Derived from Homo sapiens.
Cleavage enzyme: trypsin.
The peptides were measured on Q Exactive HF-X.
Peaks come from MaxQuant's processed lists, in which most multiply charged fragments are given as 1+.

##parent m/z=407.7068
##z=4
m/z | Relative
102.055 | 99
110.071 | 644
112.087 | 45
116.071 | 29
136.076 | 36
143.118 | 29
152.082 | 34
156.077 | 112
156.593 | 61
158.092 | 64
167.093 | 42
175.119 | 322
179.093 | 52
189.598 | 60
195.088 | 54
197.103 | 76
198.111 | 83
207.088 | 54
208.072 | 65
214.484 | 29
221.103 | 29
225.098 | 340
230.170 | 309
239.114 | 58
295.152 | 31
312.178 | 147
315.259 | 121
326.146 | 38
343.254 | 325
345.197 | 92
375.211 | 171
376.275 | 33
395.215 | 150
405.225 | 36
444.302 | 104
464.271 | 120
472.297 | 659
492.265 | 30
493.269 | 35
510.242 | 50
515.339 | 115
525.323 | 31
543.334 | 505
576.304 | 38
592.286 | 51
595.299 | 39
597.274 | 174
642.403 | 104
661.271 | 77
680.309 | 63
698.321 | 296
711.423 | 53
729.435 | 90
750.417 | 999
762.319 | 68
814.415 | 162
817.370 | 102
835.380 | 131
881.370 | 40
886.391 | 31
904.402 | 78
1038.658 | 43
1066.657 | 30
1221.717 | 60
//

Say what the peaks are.
102.055 → imm E
110.071 → imm H
112.087 → imm R-17
156.593 → y2^2
158.092 → y1-17
175.119 → y1
197.103 → SH-28 internal
207.088 → SH-18 internal
221.103 → HT-18 internal
225.098 → SH internal
230.170 → intact tag
239.114 → HT internal
295.152 → y2-17
312.178 → y2
315.259 → a1
326.146 → SHT internal
343.254 → b1
395.215 → y3-64
444.302 → a2
472.297 → b2
510.242 → y4-64
515.339 → a3
525.323 → b3-18
543.334 → b3
576.304 → b9-18^2
597.274 → y5-64
642.403 → b4
661.271 → y5
698.321 → y6-64
711.423 → b5-18
729.435 → b5
762.319 → y6
835.380 → y7-64
881.370 → y7-18

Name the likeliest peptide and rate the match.
[TMT6plex]-LEAVSHTSDM[Oxidation]HR - firm

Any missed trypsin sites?
Count: 0.

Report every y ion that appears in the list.
y1, y2, y5 and y6.